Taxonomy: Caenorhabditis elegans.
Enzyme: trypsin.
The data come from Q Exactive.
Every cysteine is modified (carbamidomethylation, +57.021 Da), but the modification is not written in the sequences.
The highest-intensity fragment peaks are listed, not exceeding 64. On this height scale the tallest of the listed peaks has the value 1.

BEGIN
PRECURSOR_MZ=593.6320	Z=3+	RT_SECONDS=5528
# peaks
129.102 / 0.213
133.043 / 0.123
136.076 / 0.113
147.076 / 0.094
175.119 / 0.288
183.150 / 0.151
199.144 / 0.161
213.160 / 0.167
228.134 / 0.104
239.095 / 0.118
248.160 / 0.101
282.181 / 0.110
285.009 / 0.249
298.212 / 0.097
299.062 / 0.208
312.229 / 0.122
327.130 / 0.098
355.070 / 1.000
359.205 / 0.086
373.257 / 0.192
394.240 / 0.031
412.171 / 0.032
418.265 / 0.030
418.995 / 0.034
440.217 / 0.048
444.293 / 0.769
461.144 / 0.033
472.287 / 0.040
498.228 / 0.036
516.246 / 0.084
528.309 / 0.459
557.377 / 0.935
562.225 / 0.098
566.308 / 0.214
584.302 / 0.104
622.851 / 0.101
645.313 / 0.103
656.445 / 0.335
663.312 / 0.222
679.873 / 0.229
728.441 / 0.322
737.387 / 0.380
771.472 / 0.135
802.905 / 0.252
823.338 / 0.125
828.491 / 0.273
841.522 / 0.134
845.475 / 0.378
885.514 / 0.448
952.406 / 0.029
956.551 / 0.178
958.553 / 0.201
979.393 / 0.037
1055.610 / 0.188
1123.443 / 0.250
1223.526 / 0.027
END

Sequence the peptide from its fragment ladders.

The precursor's neutral mass is 1777.874 Da, given m/z 593.6320 and charge 3+.

Reading from the C-terminal end, the y series starts at water plus a proton (19.018):
y1 175.119: +156.101 = R
y3 373.257: +198.138 = tentatively V + V
y4 444.293: +71.036 = A
y5 557.377: +113.084 = L/I
y6 656.445: +99.068 = V
y7 771.472: +115.027 = D
y8 828.491: +57.019 = G
y9 885.514: +57.023 = G
y10 956.551: +71.037 = A
How far from the last y ion to MH+? 822.33 = a stretch of undetermined residues

b series, read from the N-terminus, starting from a proton (1.007):
b ion 516.246: +515.239 = a stretch of undetermined residues
b ion 663.312: +147.066 = F
b ion 823.338: +160.026 = C(+57.02)
b ion 1123.443: +300.105 = tentatively H + Y, or N + W, order unknown

That gives [515.239 Da]FCAGGDVLA[198.138 Da]R; these steps do not settle the rest. L stands for leucine or isoleucine, which have the same mass.

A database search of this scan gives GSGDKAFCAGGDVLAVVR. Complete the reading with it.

The gap of 515.239 is GSGDKA, calculated 515.234.
The gap of 198.138 is VV, calculated 198.137.
Total: 1777.878 Da calculated, 1777.874 Da from the precursor.

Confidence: high
Annotated peaks: y1 +R (175.12); y3 +VV (373.26); y4 +A (444.29); y5 +L (557.38); y6 +V (656.45); y7 +D (771.47); y8 +G (828.49); y9 +G (885.51); y10 +A (956.55); b6 (516.25); b7 +F (663.31); b8 +C (823.34); b8^2+ (412.17); b12 (1123.44); b12^2+ (562.23); b17^2+ (802.91); b6-H2O (498.23); internal VV (199.14); internal VL (213.16); imm C(cam) (133.04)
Likely interfering peptide: MPIDVNVGITK, charge 2, m/z 593.83; its peaks: y2 (248.16); y4 (418.27); y8 (845.48); y9 (958.55); y10 (1055.61)